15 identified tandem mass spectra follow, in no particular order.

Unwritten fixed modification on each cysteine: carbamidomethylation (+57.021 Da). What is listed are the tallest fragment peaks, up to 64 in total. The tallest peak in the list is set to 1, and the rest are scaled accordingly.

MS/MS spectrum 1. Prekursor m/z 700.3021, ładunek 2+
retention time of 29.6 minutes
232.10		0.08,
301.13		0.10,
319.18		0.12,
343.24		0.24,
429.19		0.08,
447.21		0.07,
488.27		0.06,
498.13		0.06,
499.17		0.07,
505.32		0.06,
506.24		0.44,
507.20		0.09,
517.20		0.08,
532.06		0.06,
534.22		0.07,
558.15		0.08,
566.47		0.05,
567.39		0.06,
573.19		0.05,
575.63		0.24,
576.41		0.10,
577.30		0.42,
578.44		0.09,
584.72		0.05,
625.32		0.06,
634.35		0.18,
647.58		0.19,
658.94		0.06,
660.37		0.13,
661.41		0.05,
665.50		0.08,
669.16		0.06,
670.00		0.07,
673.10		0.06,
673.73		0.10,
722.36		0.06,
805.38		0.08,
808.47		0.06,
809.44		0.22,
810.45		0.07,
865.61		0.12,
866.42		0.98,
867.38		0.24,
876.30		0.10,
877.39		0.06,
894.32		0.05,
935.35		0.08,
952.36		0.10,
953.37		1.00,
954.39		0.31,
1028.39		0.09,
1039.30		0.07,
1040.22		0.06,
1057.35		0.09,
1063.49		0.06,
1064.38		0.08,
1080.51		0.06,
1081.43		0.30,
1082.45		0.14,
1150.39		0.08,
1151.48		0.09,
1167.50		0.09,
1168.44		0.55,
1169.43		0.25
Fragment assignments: {"y3": 343.24, "y4": 506.24, "y5": 577.30, "y7": 809.44, "y8": 866.42, "y9": 953.37, "y10": 1081.43, "y11": 1168.44, "b2": 232.10, "b3": 319.18, "b4": 447.21, "b5": 534.22, "b7": 722.36, "b9": 894.32, "b10": 1057.35, "y4-H2O": 488.27, "y6-H2O": 660.37, "y9-H2O": 935.35, "y10-H2O": 1063.49, "y10-NH3": 1064.38, "y11-H2O": 1150.39, "y11-NH3": 1151.48, "b3-H2O": 301.13, "b4-H2O": 429.19, "b5-NH3": 517.20, "b6-H2O": 573.19, "b8-H2O": 805.38, "b9-H2O": 876.30, "b10-H2O": 1039.30, "y4+i": 507.20, "y5+i": 578.44, "y7+i": 810.45, "y8+i": 867.38, "y9+i": 954.39, "y10+i": 1082.45, "y11+i": 1169.43}
Proposed peptides:
- CASQSGMTAYGTR(+10.01) (99%)

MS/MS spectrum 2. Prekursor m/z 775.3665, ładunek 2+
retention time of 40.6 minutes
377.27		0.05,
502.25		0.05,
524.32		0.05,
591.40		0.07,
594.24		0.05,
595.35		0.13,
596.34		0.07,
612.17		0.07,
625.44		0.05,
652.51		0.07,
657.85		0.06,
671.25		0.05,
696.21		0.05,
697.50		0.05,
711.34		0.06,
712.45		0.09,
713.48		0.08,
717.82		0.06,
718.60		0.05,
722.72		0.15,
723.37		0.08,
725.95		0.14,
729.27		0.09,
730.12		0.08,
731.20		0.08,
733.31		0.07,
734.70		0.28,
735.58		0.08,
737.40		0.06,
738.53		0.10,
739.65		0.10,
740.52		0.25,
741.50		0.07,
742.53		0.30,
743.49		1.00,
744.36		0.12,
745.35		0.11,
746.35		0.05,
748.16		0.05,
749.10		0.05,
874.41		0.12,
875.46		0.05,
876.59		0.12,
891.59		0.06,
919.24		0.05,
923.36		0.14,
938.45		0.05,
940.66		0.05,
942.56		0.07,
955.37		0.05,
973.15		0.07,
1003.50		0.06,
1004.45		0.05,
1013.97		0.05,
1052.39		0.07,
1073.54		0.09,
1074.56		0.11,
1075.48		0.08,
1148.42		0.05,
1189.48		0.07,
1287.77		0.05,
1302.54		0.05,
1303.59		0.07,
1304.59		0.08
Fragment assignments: {"y4": 524.32, "y5": 595.35, "y6": 742.53, "y7": 874.41, "y8": 1003.50, "y8(2+)": 502.25, "y9": 1074.56, "y10": 1189.48, "y11": 1303.59, "y11(2+)": 652.51, "b8": 955.37, "y3-H2O": 377.27, "b8-NH3": 938.45, "y7+i": 875.46, "y9+i": 1075.48}
Proposed peptides:
- M(+15.99)VNDAEK(+4.03)FAEEDK(+4.03) (85%)

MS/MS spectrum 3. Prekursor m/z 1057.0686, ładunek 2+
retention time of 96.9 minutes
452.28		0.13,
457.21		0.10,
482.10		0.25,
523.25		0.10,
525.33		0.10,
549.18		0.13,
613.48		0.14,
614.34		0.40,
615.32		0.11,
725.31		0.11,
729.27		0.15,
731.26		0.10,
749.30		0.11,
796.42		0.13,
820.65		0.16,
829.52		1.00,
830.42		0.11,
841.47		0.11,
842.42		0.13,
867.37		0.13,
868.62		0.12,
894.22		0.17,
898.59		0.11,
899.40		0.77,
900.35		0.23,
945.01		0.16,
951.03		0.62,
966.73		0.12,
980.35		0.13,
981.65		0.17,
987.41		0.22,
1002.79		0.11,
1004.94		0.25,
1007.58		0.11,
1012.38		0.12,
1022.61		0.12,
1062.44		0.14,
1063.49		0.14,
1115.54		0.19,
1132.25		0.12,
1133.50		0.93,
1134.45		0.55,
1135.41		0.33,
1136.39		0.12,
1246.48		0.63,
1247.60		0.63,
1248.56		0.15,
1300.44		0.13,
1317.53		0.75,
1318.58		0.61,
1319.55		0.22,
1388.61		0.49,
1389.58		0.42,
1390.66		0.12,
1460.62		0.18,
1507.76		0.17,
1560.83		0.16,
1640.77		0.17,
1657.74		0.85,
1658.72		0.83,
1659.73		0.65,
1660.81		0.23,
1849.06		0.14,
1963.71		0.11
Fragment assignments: {"y4": 482.10, "y5": 614.34, "y6": 729.27, "y7": 842.42, "y8": 899.40, "y9": 1062.44, "y10": 1133.50, "y11": 1246.48, "y12": 1317.53, "y13": 1388.61, "y15": 1560.83, "y16": 1657.74, "y16(2+)": 829.52, "y18(2+)": 951.03, "y19(2+)": 1007.58, "b7": 725.31, "b8": 796.42, "b9": 867.37, "b10": 980.35, "y10-H2O": 1115.54, "y16-NH3": 1640.77, "y5+i": 615.32, "y8+i": 900.35, "y10+i": 1134.45, "y12+i": 1318.58, "y13+i": 1389.58, "y16+i": 1658.72}
Proposed peptides:
- VINEPTAAALAYGLDK(+4.03)SEDK(+4.03) (99%)

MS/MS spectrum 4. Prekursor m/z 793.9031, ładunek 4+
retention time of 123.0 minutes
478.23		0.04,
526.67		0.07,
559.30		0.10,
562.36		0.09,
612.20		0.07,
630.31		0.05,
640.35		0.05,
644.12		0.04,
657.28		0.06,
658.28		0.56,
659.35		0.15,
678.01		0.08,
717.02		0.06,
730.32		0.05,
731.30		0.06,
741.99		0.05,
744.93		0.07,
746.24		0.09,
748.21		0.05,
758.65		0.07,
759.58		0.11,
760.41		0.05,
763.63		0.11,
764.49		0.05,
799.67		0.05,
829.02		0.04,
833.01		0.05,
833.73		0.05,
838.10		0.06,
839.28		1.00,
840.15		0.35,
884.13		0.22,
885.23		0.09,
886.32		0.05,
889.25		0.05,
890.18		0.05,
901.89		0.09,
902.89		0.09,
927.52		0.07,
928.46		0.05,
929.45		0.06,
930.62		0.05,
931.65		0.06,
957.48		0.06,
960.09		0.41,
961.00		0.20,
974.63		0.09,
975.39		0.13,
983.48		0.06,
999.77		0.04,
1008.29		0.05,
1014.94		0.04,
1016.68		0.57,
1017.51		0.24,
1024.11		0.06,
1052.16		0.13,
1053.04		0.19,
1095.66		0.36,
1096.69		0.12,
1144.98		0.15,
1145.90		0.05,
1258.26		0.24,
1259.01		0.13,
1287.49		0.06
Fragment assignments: {"y16(2+)": 960.09, "y17(2+)": 1016.68, "y17(3+)": 678.01, "y18(2+)": 1052.16, "y19(2+)": 1095.66, "y20(2+)": 1144.98, "y22(2+)": 1258.26, "y22(3+)": 839.28, "b4": 559.30, "b5": 658.28, "b8": 983.48, "b5+i": 659.35}
Proposed peptides:
- R(+10.01)DNYVPEVSALDQEIIEVDPDTK(+8.01)EMLK(+8.01) (85%)

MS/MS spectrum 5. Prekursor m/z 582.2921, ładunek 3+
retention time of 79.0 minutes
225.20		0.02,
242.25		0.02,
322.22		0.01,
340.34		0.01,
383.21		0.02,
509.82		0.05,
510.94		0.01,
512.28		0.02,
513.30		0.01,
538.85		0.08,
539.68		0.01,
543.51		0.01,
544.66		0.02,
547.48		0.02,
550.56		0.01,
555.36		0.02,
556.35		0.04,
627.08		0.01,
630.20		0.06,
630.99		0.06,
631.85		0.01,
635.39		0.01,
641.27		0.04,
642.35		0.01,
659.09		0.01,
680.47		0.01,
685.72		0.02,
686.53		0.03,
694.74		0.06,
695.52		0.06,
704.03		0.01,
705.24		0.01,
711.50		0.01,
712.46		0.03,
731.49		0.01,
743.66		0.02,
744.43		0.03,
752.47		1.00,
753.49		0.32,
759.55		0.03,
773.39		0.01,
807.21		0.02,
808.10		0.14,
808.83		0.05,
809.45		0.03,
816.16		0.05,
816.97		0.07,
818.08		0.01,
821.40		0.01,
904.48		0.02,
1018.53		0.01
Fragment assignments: {"y5": 641.27, "y8(2+)": 509.82, "y10(2+)": 630.20, "y11(2+)": 694.74, "y12(2+)": 752.47, "b2": 242.25, "y13-NH3(2+)": 808.10, "y5+i": 642.35}
Proposed peptides:
- LQDEIQNMK(+4.03)EEMAR(+6.02) (99%)

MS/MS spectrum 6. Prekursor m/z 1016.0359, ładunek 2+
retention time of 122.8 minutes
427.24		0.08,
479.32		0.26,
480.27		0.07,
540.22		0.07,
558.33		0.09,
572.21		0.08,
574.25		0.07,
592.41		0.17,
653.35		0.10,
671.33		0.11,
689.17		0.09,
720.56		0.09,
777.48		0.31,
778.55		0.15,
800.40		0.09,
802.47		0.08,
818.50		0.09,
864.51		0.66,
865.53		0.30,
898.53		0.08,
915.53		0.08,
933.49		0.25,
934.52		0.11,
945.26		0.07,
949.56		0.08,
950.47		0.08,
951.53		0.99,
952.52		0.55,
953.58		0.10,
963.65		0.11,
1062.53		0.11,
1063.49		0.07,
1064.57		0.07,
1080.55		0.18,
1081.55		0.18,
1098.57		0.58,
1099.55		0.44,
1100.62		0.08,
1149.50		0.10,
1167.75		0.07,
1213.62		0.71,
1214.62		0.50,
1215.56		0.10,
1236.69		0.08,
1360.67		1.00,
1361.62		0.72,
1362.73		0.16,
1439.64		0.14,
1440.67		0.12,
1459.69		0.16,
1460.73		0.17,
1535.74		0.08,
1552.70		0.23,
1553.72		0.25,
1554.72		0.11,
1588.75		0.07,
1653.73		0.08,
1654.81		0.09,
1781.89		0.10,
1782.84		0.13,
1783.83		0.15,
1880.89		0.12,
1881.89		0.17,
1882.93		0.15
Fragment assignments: {"y4": 479.32, "y5": 592.41, "y6": 720.56, "y7": 777.48, "y8": 864.51, "y9": 951.53, "y10": 1098.57, "y11": 1213.62, "y12": 1360.67, "y13": 1459.69, "y14": 1588.75, "b5": 572.21, "b6": 671.33, "b7": 818.50, "b8": 933.49, "b9": 1080.55, "b13": 1439.64, "b14": 1552.70, "b15": 1653.73, "b16": 1781.89, "b17": 1880.89, "y5-H2O": 574.25, "y17-H2O(2+)": 950.47, "b6-H2O": 653.35, "b7-H2O": 800.40, "b8-H2O": 915.53, "b9-H2O": 1062.53, "b10-H2O": 1149.50, "b11-H2O": 1236.69, "b14-NH3": 1535.74, "y4+i": 480.27, "y7+i": 778.55, "y8+i": 865.53, "y9+i": 952.52, "y10+i": 1099.55, "y11+i": 1214.62, "y12+i": 1361.62, "b13+i": 1440.67, "y13+i": 1460.73, "b14+i": 1553.72, "b15+i": 1654.81, "b17+i": 1881.89}
Proposed peptides:
- LLSEEVFDFSSGQITQVK(+4.03) (99%)

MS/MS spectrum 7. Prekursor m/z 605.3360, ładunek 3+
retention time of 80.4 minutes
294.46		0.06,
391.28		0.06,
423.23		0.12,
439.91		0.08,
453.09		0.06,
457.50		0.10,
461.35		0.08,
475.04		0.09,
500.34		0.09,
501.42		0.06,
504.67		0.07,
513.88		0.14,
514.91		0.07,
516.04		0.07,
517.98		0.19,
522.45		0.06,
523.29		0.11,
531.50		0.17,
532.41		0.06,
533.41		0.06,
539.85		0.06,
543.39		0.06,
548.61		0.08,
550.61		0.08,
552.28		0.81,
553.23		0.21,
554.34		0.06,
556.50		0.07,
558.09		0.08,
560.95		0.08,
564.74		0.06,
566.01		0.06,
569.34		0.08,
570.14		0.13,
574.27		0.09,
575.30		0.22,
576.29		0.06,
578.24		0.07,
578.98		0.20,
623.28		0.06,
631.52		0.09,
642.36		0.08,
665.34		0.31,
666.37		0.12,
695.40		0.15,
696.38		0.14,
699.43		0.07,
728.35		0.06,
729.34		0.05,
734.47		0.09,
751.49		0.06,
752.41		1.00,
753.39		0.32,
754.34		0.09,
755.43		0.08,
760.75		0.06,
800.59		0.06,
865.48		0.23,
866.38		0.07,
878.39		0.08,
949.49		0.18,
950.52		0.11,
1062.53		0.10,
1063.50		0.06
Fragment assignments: {"y3": 423.23, "y4": 552.28, "y5": 665.34, "y6": 752.41, "y7": 865.48, "y9(2+)": 533.41, "b4": 461.35, "b8": 878.39, "b8(2+)": 439.91, "b9": 949.49, "b10": 1062.53, "b11(2+)": 575.30, "y4+i": 553.23, "y5+i": 666.37, "y6+i": 753.39, "y7+i": 866.38, "b9+i": 950.52, "b10+i": 1063.50}
Proposed peptides:
- TK(+4.03)NLSSNEAISLEEIR(+6.02) (99%)

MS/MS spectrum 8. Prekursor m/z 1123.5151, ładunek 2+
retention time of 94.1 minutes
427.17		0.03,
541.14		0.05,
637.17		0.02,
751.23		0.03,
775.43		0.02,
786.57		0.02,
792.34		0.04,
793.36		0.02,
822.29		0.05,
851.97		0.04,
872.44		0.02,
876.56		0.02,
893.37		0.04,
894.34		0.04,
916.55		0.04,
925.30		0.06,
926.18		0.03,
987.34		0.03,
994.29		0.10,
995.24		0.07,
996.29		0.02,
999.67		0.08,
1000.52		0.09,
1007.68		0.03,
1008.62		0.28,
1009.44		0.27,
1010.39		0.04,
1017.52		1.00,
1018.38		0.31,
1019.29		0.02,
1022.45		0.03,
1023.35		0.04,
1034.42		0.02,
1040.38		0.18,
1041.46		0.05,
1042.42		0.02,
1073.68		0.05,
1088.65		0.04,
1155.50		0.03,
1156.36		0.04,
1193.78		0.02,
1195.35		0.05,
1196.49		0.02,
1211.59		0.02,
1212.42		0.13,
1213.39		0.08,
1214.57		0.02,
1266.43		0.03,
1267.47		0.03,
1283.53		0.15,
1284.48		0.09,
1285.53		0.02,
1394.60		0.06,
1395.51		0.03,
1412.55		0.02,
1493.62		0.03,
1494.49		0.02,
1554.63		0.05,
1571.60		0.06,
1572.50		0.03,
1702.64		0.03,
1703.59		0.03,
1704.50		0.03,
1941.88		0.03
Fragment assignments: {"y5": 427.17, "y6": 541.14, "y8": 792.34, "y9": 893.37, "y10": 1040.38, "y11": 1155.50, "y12": 1212.42, "y13": 1283.53, "y15": 1571.60, "y16": 1702.64, "y16(2+)": 851.97, "y17(2+)": 925.30, "y19(2+)": 1017.52, "b9": 1034.42, "y10-H2O": 1022.45, "y10-NH3": 1023.35, "y13-NH3": 1266.43, "y14-NH3": 1394.60, "y15-NH3": 1554.63, "y19-H2O(2+)": 1008.62, "y8+i": 793.36, "y10+i": 1041.46, "y12+i": 1213.39, "y13-NH3+i": 1267.47, "y13+i": 1284.48, "y14-NH3+i": 1395.51, "y15+i": 1572.50, "y16+i": 1703.59}
Proposed peptides:
- VIPSFMCQAGDFTNHNGTGGK(+8.01) (99%)

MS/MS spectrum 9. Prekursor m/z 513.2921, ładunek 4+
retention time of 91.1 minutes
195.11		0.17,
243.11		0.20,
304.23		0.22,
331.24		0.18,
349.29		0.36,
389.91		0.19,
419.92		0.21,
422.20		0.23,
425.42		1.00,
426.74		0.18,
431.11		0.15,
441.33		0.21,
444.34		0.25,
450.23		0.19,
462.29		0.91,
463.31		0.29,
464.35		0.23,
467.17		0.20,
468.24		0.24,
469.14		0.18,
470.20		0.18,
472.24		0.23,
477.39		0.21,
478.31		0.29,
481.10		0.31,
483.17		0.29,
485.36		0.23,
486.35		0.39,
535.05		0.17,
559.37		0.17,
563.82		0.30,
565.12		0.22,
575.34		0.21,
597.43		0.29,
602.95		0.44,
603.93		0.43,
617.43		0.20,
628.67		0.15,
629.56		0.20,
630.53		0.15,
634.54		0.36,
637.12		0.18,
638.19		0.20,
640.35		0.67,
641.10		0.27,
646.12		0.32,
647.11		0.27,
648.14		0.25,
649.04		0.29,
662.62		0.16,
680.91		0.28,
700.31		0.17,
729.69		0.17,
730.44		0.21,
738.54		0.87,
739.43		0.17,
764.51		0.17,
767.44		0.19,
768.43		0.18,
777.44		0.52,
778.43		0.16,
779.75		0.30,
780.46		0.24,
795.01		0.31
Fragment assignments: {"y3": 349.29, "y4": 462.29, "y5": 575.34, "y10(2+)": 563.82, "y11(3+)": 425.42, "y14(2+)": 779.75, "b2": 243.11, "b7": 777.44, "b13(2+)": 738.54, "b14(2+)": 795.01, "y4+i": 463.31, "b7+i": 778.43}
Proposed peptides:
- IELK(+8.01)GIDFK(+8.01)EDGNILGHK(+8.01) (99%)

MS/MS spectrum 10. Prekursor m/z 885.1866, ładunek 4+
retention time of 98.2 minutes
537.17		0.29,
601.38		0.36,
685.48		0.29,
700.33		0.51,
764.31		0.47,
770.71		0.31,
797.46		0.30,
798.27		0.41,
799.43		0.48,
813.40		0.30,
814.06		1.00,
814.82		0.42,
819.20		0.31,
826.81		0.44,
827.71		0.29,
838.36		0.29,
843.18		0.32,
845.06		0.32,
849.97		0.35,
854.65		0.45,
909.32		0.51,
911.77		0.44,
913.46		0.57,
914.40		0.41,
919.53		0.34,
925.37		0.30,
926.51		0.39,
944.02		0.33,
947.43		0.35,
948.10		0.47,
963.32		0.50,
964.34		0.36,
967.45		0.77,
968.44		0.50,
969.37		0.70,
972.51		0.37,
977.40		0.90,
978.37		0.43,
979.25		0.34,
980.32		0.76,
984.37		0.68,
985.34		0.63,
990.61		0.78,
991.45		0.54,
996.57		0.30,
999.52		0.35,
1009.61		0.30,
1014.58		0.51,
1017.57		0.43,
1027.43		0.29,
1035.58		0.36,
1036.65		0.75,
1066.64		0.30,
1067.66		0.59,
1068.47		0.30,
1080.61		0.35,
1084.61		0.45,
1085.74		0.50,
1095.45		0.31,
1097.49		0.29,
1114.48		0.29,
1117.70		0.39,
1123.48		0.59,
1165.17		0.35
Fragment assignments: {"y5": 601.38, "y6": 764.31, "y8": 977.40, "y9": 1114.48, "y16(2+)": 999.52, "y17(2+)": 1067.66, "b7": 813.40, "b9": 984.37, "b10": 1097.49, "y8+i": 978.37}
Proposed peptides:
- GIDFK(+8.01)EDGNILGHK(+8.01)LEYNYNSHNVYIM(+15.99)ADK(+8.01) (99%)

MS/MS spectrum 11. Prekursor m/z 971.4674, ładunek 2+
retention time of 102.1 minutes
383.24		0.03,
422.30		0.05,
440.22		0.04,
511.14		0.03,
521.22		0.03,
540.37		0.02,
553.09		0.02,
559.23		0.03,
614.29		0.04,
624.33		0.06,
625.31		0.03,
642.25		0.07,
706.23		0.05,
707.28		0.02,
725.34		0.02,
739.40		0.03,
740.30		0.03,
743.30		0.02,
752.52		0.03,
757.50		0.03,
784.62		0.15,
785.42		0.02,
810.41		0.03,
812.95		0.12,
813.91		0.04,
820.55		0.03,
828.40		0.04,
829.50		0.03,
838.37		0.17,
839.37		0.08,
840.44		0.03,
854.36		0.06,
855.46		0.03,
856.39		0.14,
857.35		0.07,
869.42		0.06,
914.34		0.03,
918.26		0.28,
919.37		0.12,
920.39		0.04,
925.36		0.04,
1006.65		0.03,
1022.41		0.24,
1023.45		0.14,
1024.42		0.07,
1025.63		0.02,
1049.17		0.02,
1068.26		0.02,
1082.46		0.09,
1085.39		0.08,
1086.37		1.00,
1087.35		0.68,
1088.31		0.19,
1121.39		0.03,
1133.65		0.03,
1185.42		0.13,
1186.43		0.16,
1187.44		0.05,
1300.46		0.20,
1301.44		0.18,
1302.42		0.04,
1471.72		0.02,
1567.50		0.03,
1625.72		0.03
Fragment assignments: {"y5": 559.23, "y6": 706.23, "y8": 918.26, "y10": 1086.37, "y11": 1185.42, "y12": 1300.46, "y15(2+)": 784.62, "y16(2+)": 812.95, "y17(2+)": 869.42, "b7": 642.25, "b9": 856.39, "b11": 1024.42, "b12": 1121.39, "b6-H2O": 511.14, "b7-H2O": 624.33, "b8-H2O": 739.40, "b9-H2O": 838.37, "a7": 614.29, "a9": 828.40, "b7-H2O+i": 625.31, "b9-H2O+i": 839.37, "b9+i": 857.35, "y8+i": 919.37, "y10+i": 1087.35, "y12+i": 1301.44}
Proposed peptides:
- GFIGPGIDVPAPDM(+15.99)STGER(+10.01) (99%)

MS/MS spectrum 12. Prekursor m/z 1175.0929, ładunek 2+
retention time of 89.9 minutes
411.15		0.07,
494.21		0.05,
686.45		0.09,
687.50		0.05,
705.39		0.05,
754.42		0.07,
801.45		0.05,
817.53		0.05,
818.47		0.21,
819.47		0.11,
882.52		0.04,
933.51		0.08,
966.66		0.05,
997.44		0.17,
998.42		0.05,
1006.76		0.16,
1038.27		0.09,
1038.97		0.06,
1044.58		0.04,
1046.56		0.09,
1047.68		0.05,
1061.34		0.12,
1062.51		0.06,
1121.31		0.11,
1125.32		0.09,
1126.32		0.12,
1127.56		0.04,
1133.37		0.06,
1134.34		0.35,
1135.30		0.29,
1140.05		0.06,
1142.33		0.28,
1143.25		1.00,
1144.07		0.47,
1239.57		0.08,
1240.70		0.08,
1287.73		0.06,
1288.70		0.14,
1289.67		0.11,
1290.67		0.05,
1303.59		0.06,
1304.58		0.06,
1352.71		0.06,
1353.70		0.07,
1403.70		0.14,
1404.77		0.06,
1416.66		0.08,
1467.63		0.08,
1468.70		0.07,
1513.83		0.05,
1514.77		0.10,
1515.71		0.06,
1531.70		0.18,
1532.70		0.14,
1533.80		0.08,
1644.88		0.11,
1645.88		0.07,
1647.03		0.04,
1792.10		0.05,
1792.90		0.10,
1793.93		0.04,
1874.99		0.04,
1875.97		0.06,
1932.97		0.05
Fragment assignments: {"y6": 686.45, "y7": 818.47, "y8": 933.51, "y9": 1046.56, "y11": 1288.70, "y12": 1403.70, "y14": 1644.88, "b3": 411.15, "b5": 705.39, "b8": 1061.34, "b10": 1303.59, "b11": 1416.66, "y7-NH3": 801.45, "y13-H2O": 1513.83, "y13-NH3": 1514.77, "b12 or y13": 1531.70, "y7+i": 819.47, "y9+i": 1047.68, "b8+i": 1062.51, "y11+i": 1289.67, "b10+i": 1304.58, "y12+i": 1404.77, "y13-NH3+i": 1515.71}
Proposed peptides:
- CLHM(+15.99)FLQDEIIDK(+4.03)SYTPSK(+4.03) (99%)

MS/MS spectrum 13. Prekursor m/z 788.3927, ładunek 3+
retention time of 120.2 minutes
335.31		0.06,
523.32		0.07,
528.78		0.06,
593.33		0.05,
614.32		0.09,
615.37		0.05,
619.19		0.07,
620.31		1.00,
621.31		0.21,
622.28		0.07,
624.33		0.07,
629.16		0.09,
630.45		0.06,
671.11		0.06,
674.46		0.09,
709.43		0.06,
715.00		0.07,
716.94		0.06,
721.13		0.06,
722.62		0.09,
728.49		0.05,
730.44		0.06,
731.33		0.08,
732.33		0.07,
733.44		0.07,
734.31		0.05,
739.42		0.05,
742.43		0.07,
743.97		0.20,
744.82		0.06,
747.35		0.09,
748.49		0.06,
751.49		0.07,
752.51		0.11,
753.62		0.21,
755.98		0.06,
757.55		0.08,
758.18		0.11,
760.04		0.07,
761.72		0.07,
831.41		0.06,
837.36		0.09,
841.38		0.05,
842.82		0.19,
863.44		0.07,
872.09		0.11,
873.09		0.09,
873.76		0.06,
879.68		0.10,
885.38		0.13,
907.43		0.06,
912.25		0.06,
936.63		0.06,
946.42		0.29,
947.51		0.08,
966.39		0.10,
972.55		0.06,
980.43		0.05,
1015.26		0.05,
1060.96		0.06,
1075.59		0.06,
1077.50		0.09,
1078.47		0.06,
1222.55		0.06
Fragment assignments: {"y3": 335.31, "y6": 620.31, "y8": 946.42, "y9": 1075.59, "y10": 1222.55, "b6": 751.49, "b8": 907.43, "b12(2+)": 709.43, "b6-H2O": 733.44, "y6+i": 621.31, "y8+i": 947.51}
Proposed peptides:
- QK(+4.03)DFLDGVYAFEYYPSTPGR(+6.02) (90%)

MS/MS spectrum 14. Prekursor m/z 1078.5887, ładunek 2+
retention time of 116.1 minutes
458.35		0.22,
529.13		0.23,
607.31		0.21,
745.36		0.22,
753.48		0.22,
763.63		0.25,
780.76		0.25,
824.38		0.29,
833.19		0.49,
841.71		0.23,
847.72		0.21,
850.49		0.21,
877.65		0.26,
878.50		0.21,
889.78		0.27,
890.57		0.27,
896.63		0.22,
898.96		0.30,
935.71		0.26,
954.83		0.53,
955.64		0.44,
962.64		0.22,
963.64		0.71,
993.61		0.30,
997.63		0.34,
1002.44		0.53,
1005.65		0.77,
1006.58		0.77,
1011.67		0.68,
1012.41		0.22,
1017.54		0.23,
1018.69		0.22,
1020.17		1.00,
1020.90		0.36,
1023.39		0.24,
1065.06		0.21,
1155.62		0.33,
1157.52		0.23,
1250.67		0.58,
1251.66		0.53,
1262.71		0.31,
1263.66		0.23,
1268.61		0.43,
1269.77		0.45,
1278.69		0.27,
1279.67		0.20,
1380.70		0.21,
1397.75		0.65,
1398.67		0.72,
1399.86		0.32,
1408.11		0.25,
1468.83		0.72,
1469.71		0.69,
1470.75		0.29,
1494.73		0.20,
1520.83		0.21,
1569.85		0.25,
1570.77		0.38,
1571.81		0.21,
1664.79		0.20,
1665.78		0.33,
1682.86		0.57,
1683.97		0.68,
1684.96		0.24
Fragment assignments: {"y11": 1262.71, "b10": 1023.39, "b11": 1155.62, "b12": 1268.61, "b13": 1397.75, "b14": 1468.83, "b15": 1569.85, "b16": 1682.86, "b17(2+)": 898.96, "b18(2+)": 963.64, "b8-NH3": 745.36, "b12-H2O": 1250.67, "b13-NH3": 1380.70, "b19(2+) or y19-H2O(2+)": 1020.17, "b12-H2O+i": 1251.66, "y11+i": 1263.66, "b14+i": 1469.71, "b16+i": 1683.97}
Proposed peptides:
- VGEFSGANK(+4.03)EK(+4.03)LEATINELV (99%)

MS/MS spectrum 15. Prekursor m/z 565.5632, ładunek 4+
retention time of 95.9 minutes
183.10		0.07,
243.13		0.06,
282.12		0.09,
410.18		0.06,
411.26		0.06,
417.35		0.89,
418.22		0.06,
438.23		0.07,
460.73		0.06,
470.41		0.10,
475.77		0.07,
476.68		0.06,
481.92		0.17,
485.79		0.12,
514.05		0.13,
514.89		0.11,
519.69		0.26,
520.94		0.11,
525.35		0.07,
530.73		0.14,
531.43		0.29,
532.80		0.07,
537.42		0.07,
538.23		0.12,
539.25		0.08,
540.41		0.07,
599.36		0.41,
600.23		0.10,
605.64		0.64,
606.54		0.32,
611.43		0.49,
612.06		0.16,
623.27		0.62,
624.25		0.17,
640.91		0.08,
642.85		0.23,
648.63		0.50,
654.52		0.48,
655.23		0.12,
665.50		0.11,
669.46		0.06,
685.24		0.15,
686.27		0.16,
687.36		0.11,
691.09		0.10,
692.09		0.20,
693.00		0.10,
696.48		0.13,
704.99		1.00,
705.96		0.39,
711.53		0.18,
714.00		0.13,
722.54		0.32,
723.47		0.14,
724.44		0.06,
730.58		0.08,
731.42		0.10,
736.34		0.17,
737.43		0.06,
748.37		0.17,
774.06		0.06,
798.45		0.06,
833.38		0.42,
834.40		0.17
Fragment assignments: {"y5": 623.27, "y6": 736.34, "y7": 833.38, "y7(2+)": 417.35, "y8(2+)": 485.79, "y11(2+)": 599.36, "y12(2+)": 665.50, "y13(2+)": 722.54, "y14(3+)": 519.69, "y16(3+)": 611.43, "y17(3+)": 654.52, "b3-NH3": 282.12, "b4-H2O": 410.18, "b4-NH3": 411.26, "b5-H2O": 538.23, "b6-H2O": 685.24, "b7-H2O": 798.45, "b6-NH3 or y18-H2O(3+)": 686.27, "y5+i": 624.25, "y6+i": 737.43, "y7+i": 834.40}
Proposed peptides:
- QGLEQFINK(+4.03)VAGHPLAQNER(+6.02) (99%)

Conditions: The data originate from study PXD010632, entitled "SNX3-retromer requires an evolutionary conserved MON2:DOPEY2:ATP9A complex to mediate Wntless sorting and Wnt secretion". The analysed material came from Homo sapiens. Protease: trypsin. Fragment spectra were generated by CID and measured on LTQ Orbitrap Velos. Fragment masses are of low resolution, good to about 0.5 m/z.